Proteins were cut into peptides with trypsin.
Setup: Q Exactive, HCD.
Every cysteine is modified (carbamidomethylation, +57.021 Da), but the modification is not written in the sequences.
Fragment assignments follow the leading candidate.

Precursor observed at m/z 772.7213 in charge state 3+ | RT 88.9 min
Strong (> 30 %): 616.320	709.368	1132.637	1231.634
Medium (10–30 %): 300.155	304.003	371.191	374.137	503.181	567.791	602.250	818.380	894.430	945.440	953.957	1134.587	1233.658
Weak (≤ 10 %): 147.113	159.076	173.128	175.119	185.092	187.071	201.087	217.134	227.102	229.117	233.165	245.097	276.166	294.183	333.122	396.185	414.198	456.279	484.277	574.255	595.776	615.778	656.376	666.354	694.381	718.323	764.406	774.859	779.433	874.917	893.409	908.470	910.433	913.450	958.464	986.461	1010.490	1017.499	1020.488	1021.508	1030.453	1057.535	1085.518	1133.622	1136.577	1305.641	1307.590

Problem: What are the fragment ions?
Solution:
175.12  y1
201.09  b2
276.17  y2
294.18  int VPP
300.16  int ELG
371.19  b4
374.14  int PM(ox)E
456.28  a5
484.28  b5
503.18  int PM(ox)EE
567.79  y9 2+
602.25  int PM(ox)EEV
616.32  y10 2+
666.35  y5
779.43  y6
908.47  y7
986.46  b9
1020.49  y8-NH3
1085.52  b10
1134.59  y9
1231.63  y10

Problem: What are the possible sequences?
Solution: AELGIPM(ox)EEVPPEEINYLTR
Estimated confidence: high
Lower-ranked matches: none found

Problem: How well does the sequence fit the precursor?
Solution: The calculated value is m/z 772.7191, and the resulting error is +2.8 ppm.

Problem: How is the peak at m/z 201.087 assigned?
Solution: You are looking at b2 at m/z 201.087, which corresponds to the first 2 residues (AE), charge 1+.

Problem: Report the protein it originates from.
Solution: Isopentenyl-diphosphate Delta-isomerase 1 (IDI1, Q1LZ95), residues 114 to 133.

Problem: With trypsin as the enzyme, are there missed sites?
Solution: No.